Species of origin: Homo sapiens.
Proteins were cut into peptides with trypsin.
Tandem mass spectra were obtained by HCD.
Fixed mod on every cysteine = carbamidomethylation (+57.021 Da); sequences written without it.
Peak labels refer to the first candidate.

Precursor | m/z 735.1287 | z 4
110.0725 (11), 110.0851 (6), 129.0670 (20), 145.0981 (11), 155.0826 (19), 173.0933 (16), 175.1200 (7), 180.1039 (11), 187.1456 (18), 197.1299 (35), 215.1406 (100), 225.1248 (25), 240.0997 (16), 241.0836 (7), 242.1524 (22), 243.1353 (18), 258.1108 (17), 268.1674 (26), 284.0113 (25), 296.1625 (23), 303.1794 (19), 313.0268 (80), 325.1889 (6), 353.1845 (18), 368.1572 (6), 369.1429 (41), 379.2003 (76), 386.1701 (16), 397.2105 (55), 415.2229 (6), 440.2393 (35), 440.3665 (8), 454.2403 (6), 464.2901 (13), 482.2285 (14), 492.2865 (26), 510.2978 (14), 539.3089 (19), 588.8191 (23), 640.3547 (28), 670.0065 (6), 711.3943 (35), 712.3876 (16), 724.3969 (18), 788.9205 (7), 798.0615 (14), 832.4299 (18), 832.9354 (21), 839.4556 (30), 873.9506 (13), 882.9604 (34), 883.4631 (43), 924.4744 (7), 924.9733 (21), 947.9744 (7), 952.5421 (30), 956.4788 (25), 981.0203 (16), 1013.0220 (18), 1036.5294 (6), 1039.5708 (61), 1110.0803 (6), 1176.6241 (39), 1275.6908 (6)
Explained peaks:
m/z 110.07: imm. H
m/z 145.10: AT-CO internal
m/z 155.08: AT-H2O internal
m/z 173.09: AT internal
m/z 175.12: y1+
m/z 215.14: a2+
m/z 225.12: b2-H2O+
m/z 240.10: QE-H2O internal
m/z 242.15: LQ internal
m/z 243.14: b2+
m/z 258.11: QE internal
m/z 296.16: b3-H2O+
m/z 303.18: y2+
m/z 368.16: QEQ-H2O internal
m/z 386.17: QEQ internal
m/z 397.21: b4-H2O+
m/z 415.22: b4+
m/z 440.24: y3+
m/z 510.30: b5-H2O+
m/z 539.31: y4+
m/z 588.82: y10++
m/z 640.35: y5+
m/z 711.39: y6+
m/z 724.40: y13++
m/z 788.92: y14++
m/z 832.43: y15++
m/z 832.94: y15++ 13C
m/z 839.46: y7+
m/z 873.95: y16-H2O++
m/z 882.96: y16++
m/z 883.46: y16++ 13C
m/z 924.47: y17-CH4SO++
m/z 947.97: y17-NH3++
m/z 952.54: y8+
m/z 956.48: y17++
m/z 981.02: y18-CH4SO++
m/z 1013.02: y18++
m/z 1039.57: y9+
m/z 1176.62: y10+
m/z 1275.69: y11+
Top candidate: EIATLQEQLM(+15.99)TSEATVHSLQATVHQR - secure, 99%
Theoretical neutral mass: 2936.4662 Da; Error: +6.6 ppm; Explained intensity: 65%; Bond coverage: 19 of 25; Source protein: Vimentin-type intermediate filament-associated coiled-coil protein (VMAC, Q2NL98); Location: 65-90; Protein's organism: Homo sapiens